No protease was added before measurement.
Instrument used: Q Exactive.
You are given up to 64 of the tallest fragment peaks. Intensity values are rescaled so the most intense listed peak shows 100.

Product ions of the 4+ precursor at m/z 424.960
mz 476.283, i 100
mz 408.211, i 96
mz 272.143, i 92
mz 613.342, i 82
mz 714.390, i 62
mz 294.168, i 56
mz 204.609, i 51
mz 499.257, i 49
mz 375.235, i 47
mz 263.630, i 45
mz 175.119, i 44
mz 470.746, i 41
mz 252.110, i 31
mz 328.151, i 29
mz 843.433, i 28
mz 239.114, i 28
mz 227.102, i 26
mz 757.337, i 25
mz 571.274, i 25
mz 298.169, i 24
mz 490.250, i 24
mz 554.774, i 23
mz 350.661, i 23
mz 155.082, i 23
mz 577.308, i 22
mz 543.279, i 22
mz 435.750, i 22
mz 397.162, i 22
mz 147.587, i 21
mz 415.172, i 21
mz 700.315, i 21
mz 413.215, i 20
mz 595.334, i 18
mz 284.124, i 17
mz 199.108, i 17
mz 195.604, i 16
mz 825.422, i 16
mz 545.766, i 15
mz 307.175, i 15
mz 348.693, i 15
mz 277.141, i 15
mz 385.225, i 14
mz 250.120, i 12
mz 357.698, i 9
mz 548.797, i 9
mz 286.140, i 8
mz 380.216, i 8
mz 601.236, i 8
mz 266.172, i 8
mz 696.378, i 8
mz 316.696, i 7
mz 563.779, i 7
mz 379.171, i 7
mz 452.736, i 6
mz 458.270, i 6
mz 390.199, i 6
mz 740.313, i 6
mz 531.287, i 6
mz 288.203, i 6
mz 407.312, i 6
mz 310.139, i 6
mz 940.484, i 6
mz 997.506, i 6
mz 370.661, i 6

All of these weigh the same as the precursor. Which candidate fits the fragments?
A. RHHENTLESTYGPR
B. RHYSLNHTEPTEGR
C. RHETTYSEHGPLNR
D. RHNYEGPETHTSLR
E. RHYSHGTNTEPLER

The answer is D.

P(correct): 99%
Annotation: 147.59: b2++, 155.08: int. GP, 175.12: y1, 195.60: b3-H2O++, 199.11: int. PE-CO, 204.61: b3++, 227.10: int. PE, 239.11: int. TH, 252.11: int. HN, 266.17: a2, 277.14: b2-NH3, 284.12: int. EGP, 286.14: b4++, 288.20: y2, 294.17: b2, 298.17: y5-H2O++, 307.18: y5++, 310.14: int. PET-H2O, 328.15: int. PET, 348.69: y6-H2O++, 350.66: b5++, 357.70: y6++, 370.66: b6-NH3++, 375.24: y3, 379.17: b6++, 380.22: a3, 390.20: b3-H2O, 408.21: b3, 413.22: y7-H2O++, 415.17: int. HNY, 458.27: y4-H2O, 470.75: y8++, 476.28: y4, 490.25: y9-H2O++, 499.26: y9++, 543.28: a4, 554.77: y10-H2O++, 563.78: y10++, 571.27: b4, 595.33: y5-H2O, 613.34: y5, 696.38: y6-H2O, 700.32: b5, 714.39: y6, 740.31: b6-NH3, 757.34: b6, 825.42: y7-H2O, 843.43: y7, 940.48: y8, 997.51: y9